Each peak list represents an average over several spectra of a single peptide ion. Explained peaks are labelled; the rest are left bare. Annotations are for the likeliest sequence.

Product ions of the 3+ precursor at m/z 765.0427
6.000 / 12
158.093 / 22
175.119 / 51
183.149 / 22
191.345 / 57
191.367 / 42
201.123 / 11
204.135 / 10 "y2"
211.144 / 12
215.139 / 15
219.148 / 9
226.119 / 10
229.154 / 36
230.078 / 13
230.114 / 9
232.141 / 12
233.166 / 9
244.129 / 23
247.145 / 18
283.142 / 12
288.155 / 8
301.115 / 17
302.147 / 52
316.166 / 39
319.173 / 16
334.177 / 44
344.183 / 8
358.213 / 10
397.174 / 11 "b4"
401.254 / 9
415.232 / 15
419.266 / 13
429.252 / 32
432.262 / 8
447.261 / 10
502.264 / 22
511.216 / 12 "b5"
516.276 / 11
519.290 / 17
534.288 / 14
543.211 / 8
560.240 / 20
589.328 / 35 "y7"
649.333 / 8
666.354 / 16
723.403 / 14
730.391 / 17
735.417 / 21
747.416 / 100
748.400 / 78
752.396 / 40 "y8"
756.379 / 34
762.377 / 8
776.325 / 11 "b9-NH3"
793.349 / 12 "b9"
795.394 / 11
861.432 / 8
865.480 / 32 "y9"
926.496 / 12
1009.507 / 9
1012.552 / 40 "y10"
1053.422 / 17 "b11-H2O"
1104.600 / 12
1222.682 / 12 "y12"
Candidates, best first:
1) Q(-17.03)VADNPGGAYN(+0.98)PLFLYGGTGLGK (fairly confident)
Mods: cyclisation to pyroglutamate on Q1 and deamidation on N11; Theoretical neutral mass: 2292.1063 Da; Source protein: Chromosomal replication initiator protein DnaA (dnaA, P03004); Position in protein: 156-178; Residues the ladder does not order: Q1-D4, P6-A9, Y10-N11, P12-L13, G17-L21, G22-K23

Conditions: This one is from Escherichia coli. How were the ions fragmented? By HCD.